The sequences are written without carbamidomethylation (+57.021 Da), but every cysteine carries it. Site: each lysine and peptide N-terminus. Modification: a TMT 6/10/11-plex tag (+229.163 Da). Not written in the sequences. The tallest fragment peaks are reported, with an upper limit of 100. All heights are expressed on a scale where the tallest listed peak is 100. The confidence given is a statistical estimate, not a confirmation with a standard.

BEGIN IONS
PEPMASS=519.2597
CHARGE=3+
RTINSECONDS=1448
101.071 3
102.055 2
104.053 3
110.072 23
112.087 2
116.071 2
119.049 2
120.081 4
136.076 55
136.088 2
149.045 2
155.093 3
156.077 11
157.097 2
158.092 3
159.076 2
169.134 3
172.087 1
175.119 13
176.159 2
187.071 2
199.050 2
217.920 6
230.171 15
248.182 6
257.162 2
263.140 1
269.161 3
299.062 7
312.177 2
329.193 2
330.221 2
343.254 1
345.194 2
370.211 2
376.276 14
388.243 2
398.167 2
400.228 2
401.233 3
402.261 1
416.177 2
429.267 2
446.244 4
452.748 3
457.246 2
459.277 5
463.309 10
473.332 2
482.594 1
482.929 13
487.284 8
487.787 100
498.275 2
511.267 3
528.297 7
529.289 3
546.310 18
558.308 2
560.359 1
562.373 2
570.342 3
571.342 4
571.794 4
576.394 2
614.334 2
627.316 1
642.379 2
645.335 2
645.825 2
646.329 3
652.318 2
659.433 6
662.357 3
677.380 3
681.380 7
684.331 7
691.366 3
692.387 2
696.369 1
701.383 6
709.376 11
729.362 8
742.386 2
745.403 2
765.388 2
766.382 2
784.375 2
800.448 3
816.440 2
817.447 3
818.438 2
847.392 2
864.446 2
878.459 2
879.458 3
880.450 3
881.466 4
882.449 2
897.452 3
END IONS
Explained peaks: {"Q immonium": 101.07, "E immonium": 102.06, "H immonium": 110.07, "Y immonium": 136.08, "y1": 156.08, "tag ion": 230.17, "y2": 269.16, "y3": 370.21, "b2": 388.24, "internal GEQT": 416.18, "b3": 459.28, "y4": 498.28, "b4-H2O": 528.30, "b4": 546.31, "y5": 627.32, "a5": 681.38, "y6": 684.33, "b5-H2O": 691.37, "b5": 709.38, "y7": 847.39}
Suggested sequence: TGASYYGEQTLH
Estimated confidence: 99%
Modified residues: only the fixed ones; Matched intensity: 34%; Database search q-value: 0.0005; From protein: Eukaryotic translation initiation factor 2A (Eif2a, A0A8I6GH40); Position in protein: 293-304; Order not fixed by the main ion series: T1-G2

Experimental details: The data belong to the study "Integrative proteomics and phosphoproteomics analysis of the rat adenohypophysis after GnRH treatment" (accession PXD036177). Source species: Rattus norvegicus. Sample conditions: material: adenohypophysis; multiplexed conditions: negative control and GnRH (gonadorelin) treated. Protease used: trypsin. These are HCD spectra acquired on Q Exactive HF.